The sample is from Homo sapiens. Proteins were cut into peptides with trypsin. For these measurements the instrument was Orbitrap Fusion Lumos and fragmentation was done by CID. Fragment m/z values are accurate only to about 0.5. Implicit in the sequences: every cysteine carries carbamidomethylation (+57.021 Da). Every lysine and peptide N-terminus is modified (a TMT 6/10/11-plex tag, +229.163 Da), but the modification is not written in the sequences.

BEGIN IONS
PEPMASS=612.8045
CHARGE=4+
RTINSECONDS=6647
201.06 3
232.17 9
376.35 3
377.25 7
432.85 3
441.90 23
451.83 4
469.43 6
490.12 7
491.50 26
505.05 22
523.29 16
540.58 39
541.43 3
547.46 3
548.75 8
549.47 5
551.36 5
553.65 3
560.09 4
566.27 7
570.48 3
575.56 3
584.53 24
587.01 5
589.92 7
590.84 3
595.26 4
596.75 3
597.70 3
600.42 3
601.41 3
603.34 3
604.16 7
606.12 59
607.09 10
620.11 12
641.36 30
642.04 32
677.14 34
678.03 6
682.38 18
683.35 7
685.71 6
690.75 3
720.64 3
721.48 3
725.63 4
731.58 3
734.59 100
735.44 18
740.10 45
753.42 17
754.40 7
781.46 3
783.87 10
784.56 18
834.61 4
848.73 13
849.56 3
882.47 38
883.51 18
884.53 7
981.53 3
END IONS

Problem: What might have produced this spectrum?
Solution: FSSMAEVDAAMAARPHSIDGR - 99%

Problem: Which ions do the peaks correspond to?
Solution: y2 (232.17); y5 (547.46); y7 (781.46); y9++ (505.05); y10++ (540.58); y11++ (606.12); y12++ (641.36); y13++ (677.14); y14++ (734.59); y15++ (783.87); y16++ (848.73); b1 (377.25); b3 (551.36); b4 (682.38); b5 (753.42); b6 (882.47); b6++ (441.90); b7 (981.53); b7++ (491.50); b9++ (584.53); b10++ (620.11); b14++ (834.61); b19+++ (740.10); a3 or y15+++ (523.29); b4 isotope (683.35); b5 isotope (754.40); b6 isotope (883.51)

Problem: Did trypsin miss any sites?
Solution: No, none.

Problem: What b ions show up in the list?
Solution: b1, b3, b4, b5, b6, b7, b9, b10, b14 and b19.

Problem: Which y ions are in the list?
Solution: y2, y5, y7, y9, y10, y11, y12, y13, y14, y15 and y16.